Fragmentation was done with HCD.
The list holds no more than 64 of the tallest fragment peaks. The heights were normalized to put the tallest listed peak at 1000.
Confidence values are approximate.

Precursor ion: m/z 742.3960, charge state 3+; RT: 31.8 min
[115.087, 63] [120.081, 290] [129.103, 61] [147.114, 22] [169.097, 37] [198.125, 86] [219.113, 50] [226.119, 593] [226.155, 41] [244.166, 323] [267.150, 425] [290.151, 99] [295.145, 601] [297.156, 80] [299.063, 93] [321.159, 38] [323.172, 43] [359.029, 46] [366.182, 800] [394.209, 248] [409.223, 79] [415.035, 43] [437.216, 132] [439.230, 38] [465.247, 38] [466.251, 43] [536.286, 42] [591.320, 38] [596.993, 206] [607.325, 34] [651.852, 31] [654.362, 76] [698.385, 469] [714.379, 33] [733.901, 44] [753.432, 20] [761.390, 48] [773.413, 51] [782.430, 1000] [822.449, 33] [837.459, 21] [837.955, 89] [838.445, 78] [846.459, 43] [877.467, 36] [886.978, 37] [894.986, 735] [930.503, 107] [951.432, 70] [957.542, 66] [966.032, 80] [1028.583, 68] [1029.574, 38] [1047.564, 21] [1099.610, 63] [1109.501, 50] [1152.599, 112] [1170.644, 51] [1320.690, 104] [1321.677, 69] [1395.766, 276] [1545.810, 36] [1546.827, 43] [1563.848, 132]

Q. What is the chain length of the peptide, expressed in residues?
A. Its length is 23 residues.

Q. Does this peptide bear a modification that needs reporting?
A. No reportable modification.

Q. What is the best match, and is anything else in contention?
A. FFAAPQPAPGAAAASKPNSTVPK
P(correct): 0.99

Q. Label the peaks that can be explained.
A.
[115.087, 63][none] [120.081, 290][imm(F)] [129.103, 61][y(1)-H2O] [147.114, 22][y(1)] [169.097, 37][internal AP] [198.125, 86][internal PQ-CO] [219.113, 50][internal FA] [226.119, 593][internal PQ] [226.155, 41][y(2)-H2O] [244.166, 323][y(2)] [267.150, 425][a(2)] [290.151, 99][internal FAA] [295.145, 601][b(2)] [297.156, 80][internal APQ] [299.063, 93][none] [321.159, 38][none] [323.172, 43][internal PQP] [359.029, 46][none] [366.182, 800][b(3)] [394.209, 248][internal APQP] [409.223, 79][a(4)] [415.035, 43][none] [437.216, 132][b(4)] [439.230, 38][internal PGAAAA] [465.247, 38][internal PAPGAA] [466.251, 43][none] [536.286, 42][none] [591.320, 38][none] [596.993, 206][none] [607.325, 34][none] [651.852, 31][none] [654.362, 76][none] [698.385, 469][y(15)++] [714.379, 33][none] [733.901, 44][y(16)++] [753.432, 20][none] [761.390, 48][none] [773.413, 51][y(17)-H2O++] [782.430, 1000][y(17)++] [822.449, 33][none] [837.459, 21][y(18)-H2O++] [837.955, 89][y(18)-NH3++] [838.445, 78][none] [846.459, 43][y(18)++] [877.467, 36][none] [886.978, 37][none] [894.986, 735][y(19)++] [930.503, 107][y(20)++] [951.432, 70][none] [957.542, 66][y(9)] [966.032, 80][y(21)++] [1028.583, 68][y(10)] [1029.574, 38][none] [1047.564, 21][none] [1099.610, 63][y(11)] [1109.501, 50][none] [1152.599, 112][none] [1170.644, 51][y(12)] [1320.690, 104][none] [1321.677, 69][none] [1395.766, 276][y(15)] [1545.810, 36][none] [1546.827, 43][y(17)-NH3] [1563.848, 132][y(17)]

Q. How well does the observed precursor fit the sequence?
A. The computed m/z is 742.3953; the error is therefore +1.0 ppm.

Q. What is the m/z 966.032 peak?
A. The peak at m/z 966.032 comes from y(21)++, that is, the last 21 residues (AAPQPAPGAAAASKPNSTVPK), charge 2+.